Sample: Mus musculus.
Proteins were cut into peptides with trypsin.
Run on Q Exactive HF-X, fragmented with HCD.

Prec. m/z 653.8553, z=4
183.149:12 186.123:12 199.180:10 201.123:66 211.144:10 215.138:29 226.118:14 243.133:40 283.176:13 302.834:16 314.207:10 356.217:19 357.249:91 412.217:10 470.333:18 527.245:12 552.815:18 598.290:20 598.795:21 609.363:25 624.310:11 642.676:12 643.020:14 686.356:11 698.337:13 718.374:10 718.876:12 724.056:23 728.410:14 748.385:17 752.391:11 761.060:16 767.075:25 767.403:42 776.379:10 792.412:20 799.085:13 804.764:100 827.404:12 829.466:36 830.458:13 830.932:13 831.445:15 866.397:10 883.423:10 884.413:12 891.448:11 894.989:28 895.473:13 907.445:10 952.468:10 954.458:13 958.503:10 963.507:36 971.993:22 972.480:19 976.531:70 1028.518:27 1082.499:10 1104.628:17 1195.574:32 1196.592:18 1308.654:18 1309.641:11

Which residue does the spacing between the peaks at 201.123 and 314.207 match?
The difference is 113.084, which corresponds to leucine or isoleucine (L/I), residue mass 113.084.

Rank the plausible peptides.
SILEIMHKEAQDIKFTEEIPLK
Confidence in the match: confident, 99%

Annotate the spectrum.
int(IP-CO) 183.149 | b2 201.123 | int(IP) 211.144 | int(LE-CO) 215.138 | int(LE) 243.133 | b3 314.207 | int(ILE) 356.217 | y3 357.249 | y4 470.333 | y9^2+ 552.815 | y10^2+ 609.363 | y16^3+ 642.676 | y17^3+ 686.356 | y18^3+ 724.056 | y6 728.410 | y19^3+ 767.075 | y19^3+ isotope 767.403 | y20^3+ 804.764 | y7 829.466 | y14^2+ 830.932 | y15^2+ 894.989 | y16^2+ 963.507 | y8 976.531 | y9 1104.628

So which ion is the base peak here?
m/z 804.764, ion y20^3+, the last 20 residues (LEIMHKEAQDIKFTEEIPLK), charge 3+.

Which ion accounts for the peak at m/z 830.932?
The ion observed at m/z 830.932 is y14^2+. It represents the last 14 residues (EAQDIKFTEEIPLK), charge 2+.